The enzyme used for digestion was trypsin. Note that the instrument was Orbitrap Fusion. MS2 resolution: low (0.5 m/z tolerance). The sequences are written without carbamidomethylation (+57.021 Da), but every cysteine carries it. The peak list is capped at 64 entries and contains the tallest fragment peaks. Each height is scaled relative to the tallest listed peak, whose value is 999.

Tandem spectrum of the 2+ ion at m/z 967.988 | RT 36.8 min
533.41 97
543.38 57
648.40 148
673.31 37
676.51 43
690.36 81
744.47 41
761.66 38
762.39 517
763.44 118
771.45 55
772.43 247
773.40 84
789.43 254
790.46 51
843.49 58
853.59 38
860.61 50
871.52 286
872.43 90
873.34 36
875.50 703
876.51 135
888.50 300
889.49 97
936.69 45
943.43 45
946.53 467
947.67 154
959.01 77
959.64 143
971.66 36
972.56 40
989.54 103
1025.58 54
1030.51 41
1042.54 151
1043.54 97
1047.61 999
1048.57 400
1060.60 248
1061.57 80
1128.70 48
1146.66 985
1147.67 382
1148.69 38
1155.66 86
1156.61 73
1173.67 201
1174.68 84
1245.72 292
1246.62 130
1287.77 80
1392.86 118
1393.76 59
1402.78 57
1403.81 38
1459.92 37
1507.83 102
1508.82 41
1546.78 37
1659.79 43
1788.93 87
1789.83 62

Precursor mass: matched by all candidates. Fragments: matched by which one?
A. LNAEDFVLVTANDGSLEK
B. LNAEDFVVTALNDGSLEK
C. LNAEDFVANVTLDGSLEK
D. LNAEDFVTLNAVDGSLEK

B (LNAEDFVVTALNDGSLEK). Matched b and y ion counts: 17 for A, 23 for B, 18 for C and 15 for D.

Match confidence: very high, 99%
Peak assignments: 533.41: y5; 543.38: b5; 648.40: y6; 673.31: b6-NH3; 690.36: b6; 744.47: y7-H2O; 762.39: y7; 763.44: y7 13C; 771.45: b7-H2O; 772.43: b7-NH3; 773.40: b7-NH3 13C; 789.43: b7; 790.46: b7 13C; 860.61: a8; 871.52: b8-NH3; 872.43: b8-NH3 13C; 875.50: y8; 876.51: y8 13C; 888.50: b8; 889.49: b8 13C; 946.53: y9; 947.67: y9 13C; 959.01: precursor-H2O^2+; 971.66: b9-H2O; 972.56: b9-NH3; 989.54: b9; 1030.51: y10-NH3; 1042.54: b10-H2O; 1047.61: y10; 1048.57: y10 13C; 1060.60: b10; 1061.57: b10 13C; 1128.70: y11-H2O; 1146.66: y11; 1147.67: y11 13C; 1155.66: b11-H2O; 1173.67: b11; 1174.68: b11 13C; 1245.72: y12; 1246.62: y12 13C; 1287.77: b12; 1392.86: y13; 1393.76: y13 13C; 1402.78: b13; 1403.81: b13 13C; 1459.92: b14; 1507.83: y14; 1508.82: y14 13C; 1546.78: b15; 1659.79: b16; 1788.93: b17; 1789.83: b17 13C